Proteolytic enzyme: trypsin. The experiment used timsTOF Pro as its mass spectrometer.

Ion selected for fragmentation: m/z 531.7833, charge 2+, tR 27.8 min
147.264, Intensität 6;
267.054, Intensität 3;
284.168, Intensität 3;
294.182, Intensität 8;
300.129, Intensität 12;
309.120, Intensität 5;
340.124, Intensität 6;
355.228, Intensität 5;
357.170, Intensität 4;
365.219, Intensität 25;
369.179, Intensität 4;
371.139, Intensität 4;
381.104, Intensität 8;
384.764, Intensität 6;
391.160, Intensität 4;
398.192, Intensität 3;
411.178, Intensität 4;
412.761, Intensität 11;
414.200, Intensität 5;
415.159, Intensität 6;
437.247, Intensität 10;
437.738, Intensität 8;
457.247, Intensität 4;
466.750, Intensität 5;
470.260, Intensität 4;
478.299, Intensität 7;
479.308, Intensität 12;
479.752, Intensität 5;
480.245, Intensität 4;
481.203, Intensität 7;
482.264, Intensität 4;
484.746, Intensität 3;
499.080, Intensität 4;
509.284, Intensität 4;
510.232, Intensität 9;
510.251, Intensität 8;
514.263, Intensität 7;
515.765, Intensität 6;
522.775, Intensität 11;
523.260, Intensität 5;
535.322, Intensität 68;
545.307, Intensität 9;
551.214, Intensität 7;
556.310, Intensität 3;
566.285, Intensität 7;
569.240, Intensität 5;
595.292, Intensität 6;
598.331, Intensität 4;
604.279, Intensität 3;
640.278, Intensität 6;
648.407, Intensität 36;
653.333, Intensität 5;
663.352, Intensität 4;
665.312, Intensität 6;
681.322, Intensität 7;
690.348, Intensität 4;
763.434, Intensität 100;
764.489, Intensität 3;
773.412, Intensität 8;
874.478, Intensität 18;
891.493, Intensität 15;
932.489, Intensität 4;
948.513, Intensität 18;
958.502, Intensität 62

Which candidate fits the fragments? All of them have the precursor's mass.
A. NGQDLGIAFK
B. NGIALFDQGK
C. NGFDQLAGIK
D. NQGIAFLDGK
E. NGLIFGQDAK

The peptide is NGQDLGIAFK (A). Matches among the b and y ions: 10 for A, 2 for B, 2 for C, 3 for D and 4 for E.

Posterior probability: 99%
Fragment assignments: 294.18: y2+, 300.13: b3+, 365.22: y3+, 414.20: int GQDL, 415.16: b4+, 437.25: y8-H2O++, 437.74: y8-NH3++, 478.30: y4+, 510.23: b5-H2O+, 522.78: precursor-H2O++, 535.32: y5+, 648.41: y6+, 681.32: b7-NH3+, 763.43: y7+, 891.49: y8+, 948.51: y9+